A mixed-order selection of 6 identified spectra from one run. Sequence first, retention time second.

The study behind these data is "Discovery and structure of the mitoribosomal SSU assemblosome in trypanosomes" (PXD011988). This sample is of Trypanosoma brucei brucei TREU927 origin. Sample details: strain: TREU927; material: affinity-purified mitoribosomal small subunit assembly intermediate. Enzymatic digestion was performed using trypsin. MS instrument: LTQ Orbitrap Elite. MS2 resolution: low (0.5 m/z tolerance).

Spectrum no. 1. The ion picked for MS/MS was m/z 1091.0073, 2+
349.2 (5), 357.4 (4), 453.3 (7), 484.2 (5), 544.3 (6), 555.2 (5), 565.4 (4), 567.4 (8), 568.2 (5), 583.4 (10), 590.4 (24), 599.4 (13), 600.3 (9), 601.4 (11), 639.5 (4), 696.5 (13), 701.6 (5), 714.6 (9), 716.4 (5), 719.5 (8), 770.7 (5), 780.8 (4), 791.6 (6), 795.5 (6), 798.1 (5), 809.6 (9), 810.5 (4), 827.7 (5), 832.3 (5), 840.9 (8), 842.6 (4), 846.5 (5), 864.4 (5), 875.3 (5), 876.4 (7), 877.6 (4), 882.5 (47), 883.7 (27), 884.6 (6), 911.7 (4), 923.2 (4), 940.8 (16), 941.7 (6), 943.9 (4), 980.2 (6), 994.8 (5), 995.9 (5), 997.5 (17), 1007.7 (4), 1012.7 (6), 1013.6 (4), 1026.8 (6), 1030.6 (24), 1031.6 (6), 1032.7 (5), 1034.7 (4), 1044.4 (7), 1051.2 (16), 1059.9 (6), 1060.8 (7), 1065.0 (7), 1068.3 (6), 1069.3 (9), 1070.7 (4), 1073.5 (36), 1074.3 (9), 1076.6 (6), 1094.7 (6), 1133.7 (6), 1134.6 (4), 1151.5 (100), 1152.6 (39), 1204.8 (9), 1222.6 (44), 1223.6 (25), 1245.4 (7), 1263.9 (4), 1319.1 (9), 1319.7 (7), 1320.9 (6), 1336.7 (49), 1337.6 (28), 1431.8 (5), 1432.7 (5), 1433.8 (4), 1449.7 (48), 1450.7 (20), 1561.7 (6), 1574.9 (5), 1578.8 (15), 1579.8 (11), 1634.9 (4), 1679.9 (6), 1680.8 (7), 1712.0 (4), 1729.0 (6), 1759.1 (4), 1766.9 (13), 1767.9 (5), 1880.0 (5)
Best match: STILSTELNAGPDYEHYDR
Conf.: high
Interpreted peaks: 453.3: y3; 590.4: y4; 719.5: y5; 882.5: y6; 997.5: y7; 1094.7: y8; 1151.5: y9; 1222.6: y10; 1336.7: y11; 1449.7: y12; 1578.8: y13; 1679.9: y14; 1766.9: y15; 1880.0: y16; 940.8: y16^2; 1030.6: b10; 1729.0: b16; 864.4: y6-H2O; 1431.8: y12-H2O; 1561.7: y13-NH3; 714.6: b7-H2O; 1012.7: b10-H2O; 1070.7: b11-NH3; 1031.6: b10 13C; 1152.6: y9 13C; 1223.6: y10 13C; 1337.6: y11 13C; 1450.7: y12 13C; 1579.8: y13 13C; 1680.8: y14 13C; 1767.9: y15 13C
Elution time: 39.4 minutes

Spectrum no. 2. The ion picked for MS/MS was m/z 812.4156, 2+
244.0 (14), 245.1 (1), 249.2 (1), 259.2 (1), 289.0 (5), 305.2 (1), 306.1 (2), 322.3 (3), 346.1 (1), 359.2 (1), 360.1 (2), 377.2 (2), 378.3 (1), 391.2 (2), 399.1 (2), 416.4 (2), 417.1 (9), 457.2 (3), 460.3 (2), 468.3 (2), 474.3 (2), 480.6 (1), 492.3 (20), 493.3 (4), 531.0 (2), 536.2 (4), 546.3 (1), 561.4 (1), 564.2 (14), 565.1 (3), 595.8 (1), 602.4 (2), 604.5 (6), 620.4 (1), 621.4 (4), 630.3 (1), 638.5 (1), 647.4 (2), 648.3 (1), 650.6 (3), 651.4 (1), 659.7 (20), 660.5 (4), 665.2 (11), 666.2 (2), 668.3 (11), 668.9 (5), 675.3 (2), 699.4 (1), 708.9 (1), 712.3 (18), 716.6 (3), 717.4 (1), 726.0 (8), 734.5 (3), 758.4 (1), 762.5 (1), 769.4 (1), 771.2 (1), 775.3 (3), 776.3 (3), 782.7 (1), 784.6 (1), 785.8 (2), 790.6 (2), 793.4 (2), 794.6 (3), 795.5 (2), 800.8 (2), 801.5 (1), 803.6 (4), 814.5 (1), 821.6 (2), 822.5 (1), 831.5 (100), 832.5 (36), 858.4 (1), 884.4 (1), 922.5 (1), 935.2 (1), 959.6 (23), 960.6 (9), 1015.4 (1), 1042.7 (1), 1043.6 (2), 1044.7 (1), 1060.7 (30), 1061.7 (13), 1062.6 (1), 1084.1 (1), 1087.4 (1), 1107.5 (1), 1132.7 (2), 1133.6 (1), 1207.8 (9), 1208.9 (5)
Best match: [Acetyl]-MDQFTKPLEGIFR
Conf.: high
Interpreted peaks: 322.3: y2; 492.3: y4; 621.4: y5; 734.5: y6; 831.5: y7; 959.6: y8; 1060.7: y9; 1207.8: y10; 668.3: y11^2; 726.0: y12^2; 289.0: b2; 417.1: b3; 564.2: b4; 665.2: b5; 1132.7: b9; 659.7: y11-H2O^2; 647.4: b5-H2O; 775.3: b6-H2O; 536.2: a4; 803.6: parent-H2O^2; 493.3: y4 13C; 565.1: b4 13C; 666.2: b5 13C; 832.5: y7 13C; 960.6: y8 13C; 1061.7: y9 13C; 1133.6: b9 13C; 1208.9: y10 13C
Elution time: 74.2 minutes

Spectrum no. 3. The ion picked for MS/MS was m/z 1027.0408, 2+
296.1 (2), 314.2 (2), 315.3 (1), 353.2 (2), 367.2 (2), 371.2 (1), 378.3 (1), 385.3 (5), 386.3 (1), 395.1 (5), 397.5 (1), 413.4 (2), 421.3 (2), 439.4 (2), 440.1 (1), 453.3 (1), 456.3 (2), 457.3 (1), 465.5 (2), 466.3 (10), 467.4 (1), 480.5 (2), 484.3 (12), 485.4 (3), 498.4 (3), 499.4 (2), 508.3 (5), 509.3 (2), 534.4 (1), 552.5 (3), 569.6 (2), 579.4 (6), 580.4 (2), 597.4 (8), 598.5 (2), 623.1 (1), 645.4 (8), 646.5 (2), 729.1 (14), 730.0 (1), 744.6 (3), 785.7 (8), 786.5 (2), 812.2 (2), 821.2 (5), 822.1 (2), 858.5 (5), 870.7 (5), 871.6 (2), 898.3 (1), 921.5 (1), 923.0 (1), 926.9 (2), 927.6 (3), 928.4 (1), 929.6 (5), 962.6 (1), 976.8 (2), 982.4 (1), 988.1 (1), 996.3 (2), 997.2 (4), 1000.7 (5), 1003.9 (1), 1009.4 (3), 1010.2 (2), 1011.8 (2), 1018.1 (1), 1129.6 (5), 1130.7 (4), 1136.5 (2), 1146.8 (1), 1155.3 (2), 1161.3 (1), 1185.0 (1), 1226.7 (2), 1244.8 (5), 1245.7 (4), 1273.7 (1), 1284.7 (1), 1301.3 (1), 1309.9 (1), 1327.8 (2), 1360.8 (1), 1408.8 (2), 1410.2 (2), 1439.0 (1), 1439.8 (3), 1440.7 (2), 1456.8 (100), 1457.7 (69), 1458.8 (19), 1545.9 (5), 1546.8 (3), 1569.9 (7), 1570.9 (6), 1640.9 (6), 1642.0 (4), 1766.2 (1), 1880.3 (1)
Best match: SLLVAIPDDEAANVHGYLR
Conf.: high
Interpreted peaks: 508.3: y4; 645.4: y5; 744.6: y6; 858.5: y7; 929.6: y8; 1000.7: y9; 1129.6: y10; 1244.8: y11; 1456.8: y13; 729.1: y13^2; 1569.9: y14; 785.7: y14^2; 1640.9: y15; 821.2: y15^2; 870.7: y16^2; 484.3: b5; 597.4: b6; 1408.8: b14; 1545.9: b15; 1439.8: y13-NH3; 466.3: b5-H2O; 579.4: b6-H2O; 385.3: a4; 467.4: b5-H2O 13C; 485.4: b5 13C; 509.3: y4 13C; 580.4: b6-H2O 13C; 598.5: b6 13C; 646.5: y5 13C; 1130.7: y10 13C; 1245.7: y11 13C; 1440.7: y13-NH3 13C; 1457.7: y13 13C; 1546.8: b15 13C; 1570.9: y14 13C; 1642.0: y15 13C
Elution time: 50.6 minutes

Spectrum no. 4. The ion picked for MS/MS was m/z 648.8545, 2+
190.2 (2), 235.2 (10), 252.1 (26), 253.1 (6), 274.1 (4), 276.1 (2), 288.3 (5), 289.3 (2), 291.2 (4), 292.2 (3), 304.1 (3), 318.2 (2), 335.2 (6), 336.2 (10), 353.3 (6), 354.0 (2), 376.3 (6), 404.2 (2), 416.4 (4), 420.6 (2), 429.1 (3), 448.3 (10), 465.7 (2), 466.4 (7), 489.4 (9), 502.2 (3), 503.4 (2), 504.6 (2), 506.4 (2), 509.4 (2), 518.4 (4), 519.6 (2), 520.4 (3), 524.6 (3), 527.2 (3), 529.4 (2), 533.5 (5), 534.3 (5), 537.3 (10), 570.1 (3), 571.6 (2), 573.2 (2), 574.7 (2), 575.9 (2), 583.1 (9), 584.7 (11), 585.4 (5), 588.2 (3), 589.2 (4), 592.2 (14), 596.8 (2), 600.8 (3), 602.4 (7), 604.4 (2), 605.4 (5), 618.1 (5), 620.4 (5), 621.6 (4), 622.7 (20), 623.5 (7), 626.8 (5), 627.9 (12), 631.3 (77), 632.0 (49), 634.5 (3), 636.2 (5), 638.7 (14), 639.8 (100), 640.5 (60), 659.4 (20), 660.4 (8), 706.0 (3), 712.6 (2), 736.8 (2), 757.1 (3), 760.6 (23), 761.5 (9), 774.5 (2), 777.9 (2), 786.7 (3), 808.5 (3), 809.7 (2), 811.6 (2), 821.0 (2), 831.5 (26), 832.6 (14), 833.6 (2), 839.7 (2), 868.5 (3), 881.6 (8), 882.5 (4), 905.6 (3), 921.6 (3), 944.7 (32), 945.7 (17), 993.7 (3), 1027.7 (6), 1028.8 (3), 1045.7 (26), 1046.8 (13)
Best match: NHTLATGLLSNR
Conf.: high
Interpreted peaks: 376.3: y3; 489.4: y4; 602.4: y5; 659.4: y6; 760.6: y7; 831.5: y8; 944.7: y9; 1045.7: y10; 592.2: y11^2; 252.1: b2; 353.3: b3; 466.4: b4; 537.3: b5; 808.5: b8; 921.6: b9; 585.4: y5-NH3; 1027.7: y10-H2O; 583.1: y11-H2O^2; 235.2: b2-NH3; 335.2: b3-H2O; 336.2: b3-NH3; 448.3: b4-H2O; 520.4: b5-NH3; 620.4: b6-H2O; 509.4: a5; 639.8: parent-H2O^2; 660.4: y6 13C; 761.5: y7 13C; 809.7: b8 13C; 832.6: y8 13C; 945.7: y9 13C; 1028.8: y10-H2O 13C; 1046.8: y10 13C
Elution time: 17.3 minutes

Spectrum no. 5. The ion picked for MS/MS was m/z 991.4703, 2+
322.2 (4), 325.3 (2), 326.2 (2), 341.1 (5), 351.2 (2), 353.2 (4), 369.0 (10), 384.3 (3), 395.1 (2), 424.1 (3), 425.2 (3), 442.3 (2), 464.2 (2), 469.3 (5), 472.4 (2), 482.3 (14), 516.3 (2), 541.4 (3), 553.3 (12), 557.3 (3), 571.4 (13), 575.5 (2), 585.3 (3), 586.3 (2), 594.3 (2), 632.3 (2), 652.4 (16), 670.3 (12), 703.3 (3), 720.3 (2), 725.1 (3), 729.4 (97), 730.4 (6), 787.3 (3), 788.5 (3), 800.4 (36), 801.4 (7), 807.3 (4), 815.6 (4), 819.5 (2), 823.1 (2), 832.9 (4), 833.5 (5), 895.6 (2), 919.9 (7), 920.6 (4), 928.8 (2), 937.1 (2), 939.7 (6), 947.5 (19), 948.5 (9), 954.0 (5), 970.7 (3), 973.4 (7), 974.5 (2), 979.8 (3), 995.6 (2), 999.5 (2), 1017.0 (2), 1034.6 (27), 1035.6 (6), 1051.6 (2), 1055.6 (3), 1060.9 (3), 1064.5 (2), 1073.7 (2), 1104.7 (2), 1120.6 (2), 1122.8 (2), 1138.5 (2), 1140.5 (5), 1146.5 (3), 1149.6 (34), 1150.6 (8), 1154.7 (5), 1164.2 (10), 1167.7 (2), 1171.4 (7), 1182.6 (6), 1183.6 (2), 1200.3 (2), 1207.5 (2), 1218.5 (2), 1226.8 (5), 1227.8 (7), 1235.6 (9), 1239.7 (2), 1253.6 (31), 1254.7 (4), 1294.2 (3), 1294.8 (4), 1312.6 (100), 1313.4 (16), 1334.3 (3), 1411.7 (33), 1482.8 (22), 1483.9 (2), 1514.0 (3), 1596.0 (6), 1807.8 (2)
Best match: EEGALAVYDSFAPYFFR
Conf.: high
Interpreted peaks: 322.2: y2; 469.3: y3; 632.3: y4; 729.4: y5; 800.4: y6; 947.5: y7; 1034.6: y8; 1149.6: y9; 1312.6: y10; 1411.7: y11; 1482.8: y12; 1596.0: y13; 571.4: b6; 670.3: b7; 833.5: b8; 1182.6: b11; 1253.6: b12; 1807.8: b16; 369.0: b4-H2O; 482.3: b5-H2O; 553.3: b6-H2O; 652.4: b7-H2O; 1235.6: b12-H2O; 472.4: a5; 730.4: y5 13C; 801.4: y6 13C; 1150.6: y9 13C; 1183.6: b11 13C; 1254.7: b12 13C; 1483.9: y12 13C
Elution time: 87.5 minutes

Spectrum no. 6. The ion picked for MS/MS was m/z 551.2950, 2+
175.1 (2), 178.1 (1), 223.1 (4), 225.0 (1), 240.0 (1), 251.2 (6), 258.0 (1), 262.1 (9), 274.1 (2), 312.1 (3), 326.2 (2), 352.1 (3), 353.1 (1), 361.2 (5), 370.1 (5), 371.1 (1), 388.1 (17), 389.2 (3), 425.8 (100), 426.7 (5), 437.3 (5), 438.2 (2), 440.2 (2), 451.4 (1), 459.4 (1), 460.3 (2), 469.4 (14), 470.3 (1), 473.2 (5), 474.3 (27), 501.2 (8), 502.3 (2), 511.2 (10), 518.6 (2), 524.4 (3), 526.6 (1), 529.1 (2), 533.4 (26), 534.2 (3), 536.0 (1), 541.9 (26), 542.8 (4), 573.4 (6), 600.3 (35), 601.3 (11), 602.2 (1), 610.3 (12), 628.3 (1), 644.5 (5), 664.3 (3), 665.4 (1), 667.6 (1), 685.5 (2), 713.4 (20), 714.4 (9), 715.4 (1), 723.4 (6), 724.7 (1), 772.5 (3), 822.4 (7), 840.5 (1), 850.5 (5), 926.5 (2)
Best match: EAEQAVLVDK
Conf.: high
Interpreted peaks: 262.1: y2; 361.2: y3; 474.3: y4; 573.4: y5; 644.5: y6; 772.5: y7; 529.1: b5; 312.1: b3-H2O; 440.2: b4-H2O; 511.2: b5-H2O; 610.3: b6-H2O; 723.4: b7-H2O; 822.4: b8-H2O; 501.2: a5; 600.3: a6; 713.4: a7
Elution time: 12.6 minutes